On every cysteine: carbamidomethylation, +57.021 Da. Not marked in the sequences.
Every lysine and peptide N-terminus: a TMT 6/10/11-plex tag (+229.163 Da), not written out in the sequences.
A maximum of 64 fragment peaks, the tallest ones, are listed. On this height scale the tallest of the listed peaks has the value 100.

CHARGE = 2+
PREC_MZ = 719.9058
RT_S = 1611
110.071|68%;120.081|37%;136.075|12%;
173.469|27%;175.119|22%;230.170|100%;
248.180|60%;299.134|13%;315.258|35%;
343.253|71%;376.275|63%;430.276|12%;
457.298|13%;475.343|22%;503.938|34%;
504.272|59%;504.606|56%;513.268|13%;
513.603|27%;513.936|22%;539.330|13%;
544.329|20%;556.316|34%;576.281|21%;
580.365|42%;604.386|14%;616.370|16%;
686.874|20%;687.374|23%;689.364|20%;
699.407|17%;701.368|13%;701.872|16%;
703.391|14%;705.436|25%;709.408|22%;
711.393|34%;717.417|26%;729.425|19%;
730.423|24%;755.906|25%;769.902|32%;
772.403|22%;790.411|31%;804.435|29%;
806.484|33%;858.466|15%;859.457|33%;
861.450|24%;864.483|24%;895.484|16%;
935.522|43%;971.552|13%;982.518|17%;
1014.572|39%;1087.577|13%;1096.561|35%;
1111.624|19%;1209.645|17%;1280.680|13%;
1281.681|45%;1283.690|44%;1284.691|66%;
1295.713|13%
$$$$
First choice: LNSWEGFK (99%)
Modified residues: only the fixed ones | Precursor error: -3.6 ppm | Intensity explained: 29% | Protein: Putative holocytochrome-c1 synthase (CTHT_0020930_2, P9WES7) | Order taken from the database: G6-F7
Labelled peaks: immonium F at 120.081, tag ion at 230.170, a1 at 315.258, b1 at 343.253, y1 at 376.275, b2 at 457.298, b3 at 544.329, y3 at 580.365, y4 at 709.408, p-NH3^2 at 711.393, b5 at 859.457, y5 at 895.484, y6 at 982.518, y7 at 1096.561

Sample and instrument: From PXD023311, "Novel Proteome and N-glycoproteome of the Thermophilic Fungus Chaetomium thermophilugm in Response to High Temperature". The biological source of the sample is Thermochaetoides thermophila. Recorded for this sample: strain: CGMCC 3.17990; material: mycelium; medium: CCM medium; time: 3 days growth; temperature: 30, 50 and 55 °C mixed in one TMT set; fraction: 15. Enzyme used for proteolysis: trypsin. Measured on Q Exactive Plus (HCD).